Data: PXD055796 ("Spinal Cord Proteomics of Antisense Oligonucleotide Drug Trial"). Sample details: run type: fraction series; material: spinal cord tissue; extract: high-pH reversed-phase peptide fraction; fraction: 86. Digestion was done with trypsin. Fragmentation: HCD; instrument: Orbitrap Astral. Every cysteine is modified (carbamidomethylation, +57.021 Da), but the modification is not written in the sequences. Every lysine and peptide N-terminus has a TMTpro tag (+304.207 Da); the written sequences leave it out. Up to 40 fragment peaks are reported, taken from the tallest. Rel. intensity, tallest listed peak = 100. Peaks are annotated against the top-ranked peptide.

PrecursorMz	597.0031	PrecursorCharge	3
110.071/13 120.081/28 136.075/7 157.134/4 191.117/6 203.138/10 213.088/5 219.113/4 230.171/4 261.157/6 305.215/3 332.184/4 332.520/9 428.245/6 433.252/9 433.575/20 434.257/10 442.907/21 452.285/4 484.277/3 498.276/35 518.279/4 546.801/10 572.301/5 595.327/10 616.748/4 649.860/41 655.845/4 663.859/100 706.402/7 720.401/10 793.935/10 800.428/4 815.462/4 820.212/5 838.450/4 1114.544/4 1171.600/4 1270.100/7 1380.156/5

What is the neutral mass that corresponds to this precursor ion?
Neutral mass = 3 × (m/z − 1.00728) = 1787.987 Da.

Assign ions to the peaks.
110.071 is imm(H); 120.081 is imm(F); 136.075 is imm(Y); 191.117 is FA-28 internal; 203.138 is y2; 219.113 is FA internal; 261.157 is LF internal; 305.215 is tag ion; 434.257 is b1; 498.276 is b5(2+); 546.801 is b6(2+); 595.327 is b7(2+); 663.859 is b8(2+); 720.401 is b9(2+); 793.935 is b10(2+)

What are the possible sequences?
ELYERPPHLFAI
Probability correct: 0.99

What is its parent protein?
Unconventional myosin-Id (MYO1D, O94832), residues 70 to 81.

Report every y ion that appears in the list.
y2.

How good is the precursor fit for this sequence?
The mass error is -1.1 ppm, as the calculated m/z is 597.0038.